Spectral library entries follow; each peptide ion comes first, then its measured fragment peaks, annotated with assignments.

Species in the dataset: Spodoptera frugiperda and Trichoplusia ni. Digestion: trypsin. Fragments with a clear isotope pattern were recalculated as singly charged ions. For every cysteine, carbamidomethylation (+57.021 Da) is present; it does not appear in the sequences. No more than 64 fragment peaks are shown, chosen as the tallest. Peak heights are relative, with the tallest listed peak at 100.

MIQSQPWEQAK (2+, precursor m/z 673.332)
BEGIN PEAKS
1. <mz>147.077</mz><i>2</i>
2. <mz>147.112</mz><i>3</i> <y_1>
3. <mz>157.097</mz><i>1</i>
4. <mz>159.092</mz><i>1</i> <imm(W)>
5. <mz>172.116</mz><i>11</i>
6. <mz>175.119</mz><i>2</i>
7. <mz>185.092</mz><i>2</i>
8. <mz>198.087</mz><i>4</i> <QS-18 internal>
9. <mz>199.071</mz><i>1</i>
10. <mz>215.114</mz><i>1</i>
11. <mz>216.098</mz><i>5</i> <QS internal>
12. <mz>217.137</mz><i>57</i> <a_2>
13. <mz>218.145</mz><i>4</i>
14. <mz>242.151</mz><i>4</i> <IQ internal>
15. <mz>245.132</mz><i>11</i> <b_2>
16. <mz>256.145</mz><i>4</i>
17. <mz>284.136</mz><i>3</i>
18. <mz>309.120</mz><i>5</i>
19. <mz>326.145</mz><i>6</i> <QSQ-18 internal>
20. <mz>327.132</mz><i>2</i>
21. <mz>328.198</mz><i>4</i> <y_3-18>
22. <mz>329.182</mz><i>5</i> <y_3-17>
23. <mz>344.157</mz><i>4</i> <QSQ internal>
24. <mz>346.209</mz><i>8</i> <y_3>
25. <mz>373.191</mz><i>11</i> <b_3>
26. <mz>413.183</mz><i>8</i> <PWE internal>
27. <mz>442.211</mz><i>2</i> <b_4-18>
28. <mz>444.191</mz><i>1</i> <WEQ internal>
29. <mz>457.241</mz><i>5</i> <y_4-18>
30. <mz>460.223</mz><i>3</i> <b_4>
31. <mz>475.250</mz><i>8</i> <y_4>
32. <mz>531.257</mz><i>2</i>
33. <mz>533.751</mz><i>2</i>
34. <mz>541.241</mz><i>9</i> <QPWE internal>
35. <mz>582.274</mz><i>1</i>
36. <mz>588.596</mz><i>1</i>
37. <mz>612.276</mz><i>6</i> <PWEQA internal>
38. <mz>629.306</mz><i>2</i>
39. <mz>661.328</mz><i>6</i> <y_5>
40. <mz>738.327</mz><i>1</i>
41. <mz>741.365</mz><i>3</i>
42. <mz>745.377</mz><i>2</i>
43. <mz>746.372</mz><i>4</i>
44. <mz>758.384</mz><i>100</i> <y_6>
45. <mz>796.449</mz><i>1</i>
46. <mz>868.430</mz><i>4</i> <y_7-18>
47. <mz>869.422</mz><i>14</i> <y_7-17>
48. <mz>875.419</mz><i>5</i>
49. <mz>886.441</mz><i>3</i> <y_7>
50. <mz>955.449</mz><i>1</i>
51. <mz>973.473</mz><i>37</i> <y_8>
52. <mz>1015.499</mz><i>1</i>
53. <mz>1061.500</mz><i>13</i>
54. <mz>1066.493</mz><i>1</i>
55. <mz>1067.476</mz><i>1</i>
56. <mz>1083.520</mz><i>19</i> <y_9-18>
57. <mz>1084.506</mz><i>24</i> <y_9-17>
58. <mz>1101.531</mz><i>24</i> <y_9>
59. <mz>1214.600</mz><i>2</i>
END PEAKS
ID confidence: 99%